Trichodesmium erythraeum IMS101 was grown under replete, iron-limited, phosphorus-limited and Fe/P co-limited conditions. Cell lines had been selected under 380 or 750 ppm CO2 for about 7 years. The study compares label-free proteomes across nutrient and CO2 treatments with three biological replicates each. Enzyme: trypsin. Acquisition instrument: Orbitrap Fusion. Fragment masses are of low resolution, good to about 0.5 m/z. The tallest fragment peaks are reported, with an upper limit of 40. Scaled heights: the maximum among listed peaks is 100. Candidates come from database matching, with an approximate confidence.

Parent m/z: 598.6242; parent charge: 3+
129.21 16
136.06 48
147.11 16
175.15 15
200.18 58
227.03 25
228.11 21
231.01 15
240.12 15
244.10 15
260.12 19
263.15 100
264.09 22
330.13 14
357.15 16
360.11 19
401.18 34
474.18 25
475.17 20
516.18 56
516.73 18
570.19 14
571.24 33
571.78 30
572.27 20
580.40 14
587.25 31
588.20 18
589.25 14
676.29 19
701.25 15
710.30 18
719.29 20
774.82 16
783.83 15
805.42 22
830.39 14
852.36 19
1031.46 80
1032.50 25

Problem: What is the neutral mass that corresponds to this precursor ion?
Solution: That works out to 1792.851 Da: (m/z − 1.00728) × 3.

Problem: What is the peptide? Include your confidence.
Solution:
* NLEQAKEEAENYDLK | very high, 99%

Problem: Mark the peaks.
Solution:
mz,ion
136.06,Imm-Y
147.11,y1
200.18,a2
260.12,y2
357.15,b3
571.78,b10++
701.25,b12-H2O++
710.30,b12++ or y12-H2O++
719.29,y12++
783.83,y13++
852.36,y7

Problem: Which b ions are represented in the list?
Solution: b3 and b10.

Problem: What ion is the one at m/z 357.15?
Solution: At m/z 357.15: b3, corresponding to the first 3 residues (NLE), charge 1+.

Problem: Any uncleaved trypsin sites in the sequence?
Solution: 1; cleavage was missed after K6.